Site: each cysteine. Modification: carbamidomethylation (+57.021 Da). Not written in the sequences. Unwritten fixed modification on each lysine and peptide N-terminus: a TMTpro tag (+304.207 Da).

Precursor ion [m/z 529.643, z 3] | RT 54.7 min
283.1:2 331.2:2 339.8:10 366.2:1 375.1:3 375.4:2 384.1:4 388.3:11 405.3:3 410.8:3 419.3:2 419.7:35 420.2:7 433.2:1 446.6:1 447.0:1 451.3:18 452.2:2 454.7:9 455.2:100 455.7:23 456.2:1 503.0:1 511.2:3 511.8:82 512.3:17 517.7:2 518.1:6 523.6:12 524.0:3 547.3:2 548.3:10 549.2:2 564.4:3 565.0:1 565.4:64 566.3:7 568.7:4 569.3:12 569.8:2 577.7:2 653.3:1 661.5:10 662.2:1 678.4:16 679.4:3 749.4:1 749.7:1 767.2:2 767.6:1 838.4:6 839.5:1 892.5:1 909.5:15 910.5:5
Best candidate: GAGYNAALNK [firm]
Elemental formula: C58[13C]14H117N15[15N]4O20
Calculated mass: 1585.9073 Da
Cleavages seen: 5 of 9
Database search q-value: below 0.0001
Protein: Oligopeptide ABC transporter, periplasmic oligopeptide-binding protein OppA (KY5_5630, A0A291QGG7)
Neutral mass: 1585.907 Da
Residues whose order the peaks leave open: G1-N5
Ions assigned:
ion	m/z
y(3)^2	339.8
b(5)^2	384.1
a(2)	405.3
b(6)^2	419.7
y(1)	451.3
y(1) isotope	452.2
b(7)^2	455.2
b(8)^2	511.8
precursor-H2O^3	523.6
y(2)-H2O	547.3
y(2)-NH3	548.3
y(2)	565.4
y(2) isotope	566.3
b(9)^2 or y(8)-NH3^2	569.3
y(3)-NH3	661.5
y(3)	678.4
y(3) isotope	679.4
b(6)	838.4
b(6) isotope	839.5
b(7)	909.5
b(7) isotope	910.5

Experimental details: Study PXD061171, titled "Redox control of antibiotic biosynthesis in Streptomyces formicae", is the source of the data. The sample analysed here came from Streptomyces formicae. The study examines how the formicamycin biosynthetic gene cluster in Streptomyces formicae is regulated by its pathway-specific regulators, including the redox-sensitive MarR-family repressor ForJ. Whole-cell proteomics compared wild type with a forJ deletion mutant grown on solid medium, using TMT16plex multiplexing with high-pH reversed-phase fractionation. Sample conditions: material: whole-cell biomass; medium: SFM agar; time: 5 days growth. Enzyme: trypsin. The mass spectrometer used was Orbitrap Eclipse, with CID as the fragmentation method. Low-resolution MS/MS; allow 0.5 m/z on fragment masses.